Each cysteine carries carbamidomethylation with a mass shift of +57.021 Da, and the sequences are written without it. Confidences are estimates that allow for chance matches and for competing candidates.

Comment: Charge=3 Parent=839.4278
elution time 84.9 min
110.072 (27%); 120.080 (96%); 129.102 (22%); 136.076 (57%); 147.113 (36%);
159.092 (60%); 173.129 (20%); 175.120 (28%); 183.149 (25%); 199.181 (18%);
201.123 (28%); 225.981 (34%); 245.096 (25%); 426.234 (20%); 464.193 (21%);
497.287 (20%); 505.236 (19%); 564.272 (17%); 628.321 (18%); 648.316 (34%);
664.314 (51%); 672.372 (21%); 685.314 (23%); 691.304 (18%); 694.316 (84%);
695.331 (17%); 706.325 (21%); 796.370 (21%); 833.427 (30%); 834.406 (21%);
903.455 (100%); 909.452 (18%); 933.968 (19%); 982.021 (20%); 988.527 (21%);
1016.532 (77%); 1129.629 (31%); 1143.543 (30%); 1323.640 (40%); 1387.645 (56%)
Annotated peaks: imm. H (110.072), imm. F (120.080), y1-H2O (129.102), y1 (147.113), imm. W (159.092), int(PM(+15.99)) (245.096), int(NW(+15.99)F) (464.193), b4 (497.287), b5 (628.321), y5-H2O (664.314), y11-H2O(2+) (685.314), y11(2+) (694.316), int(PM(+15.99)SFLN) (706.325), y6 (796.370), parent-H2O(3+) (833.427), b7 (903.455), y7 (909.452), b8 (1016.532), b9 (1129.629), y9 (1143.543), y11-CH4SO (1323.640), y11 (1387.645)
Putative peptide: FVHIMFQLLPM(+15.99)SFLNW(+15.99)FGEK - 0.35

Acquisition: The sample was obtained from Scophthalmus maximus. Liver homogenised in sucrose buffer, lipid droplets purified by ultracentrifugation and washing, proteins extracted; 4D label-free LC-MS/MS on Q Exactive HF. Recorded for this sample: material: liver lipid droplets; time: 48 hours post-injection; treatment: PBS injection (control). Proteolytic enzyme: trypsin. The mass spectrometer used was Q Exactive HF, with HCD as the fragmentation method.